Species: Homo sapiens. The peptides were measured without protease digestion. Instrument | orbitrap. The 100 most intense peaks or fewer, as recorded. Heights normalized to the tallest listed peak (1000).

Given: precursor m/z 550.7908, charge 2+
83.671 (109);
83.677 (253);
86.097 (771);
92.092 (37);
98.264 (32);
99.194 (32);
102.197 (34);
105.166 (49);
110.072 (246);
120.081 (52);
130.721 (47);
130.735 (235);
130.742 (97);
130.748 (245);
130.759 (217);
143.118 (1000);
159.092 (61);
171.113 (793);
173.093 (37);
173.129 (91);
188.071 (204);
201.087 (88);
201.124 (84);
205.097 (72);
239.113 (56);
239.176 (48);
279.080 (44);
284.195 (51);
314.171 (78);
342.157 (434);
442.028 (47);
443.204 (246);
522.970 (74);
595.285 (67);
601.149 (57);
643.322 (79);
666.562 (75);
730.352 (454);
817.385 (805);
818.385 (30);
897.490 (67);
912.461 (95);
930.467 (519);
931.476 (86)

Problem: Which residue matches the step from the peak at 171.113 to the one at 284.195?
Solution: Difference 113.082, in line with leucine or isoleucine (L/I) (residue mass 113.084).

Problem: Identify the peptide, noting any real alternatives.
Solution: AVLSSSLTHW (prob. 99%)

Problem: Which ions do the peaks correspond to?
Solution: 86.10 immonium L/I, 110.07 immonium H, 143.12 a2, 159.09 immonium W, 171.11 b2, 173.13 internal LS-CO, 201.12 internal LS, 205.10 y1, 239.11 internal TH, 284.20 b3, 342.16 y2, 443.20 y3, 643.32 y5, 730.35 y6, 817.39 y7, 818.39 y7 13C, 912.46 y8-H2O, 930.47 y8, 931.48 y8 13C

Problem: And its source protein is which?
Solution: Ragulator complex protein LAMTOR1 (LAMTOR1, Q6IAA8), residues 93 to 102.

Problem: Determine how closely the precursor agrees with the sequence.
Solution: Error in ppm: +0.8 (calculated m/z 550.7904).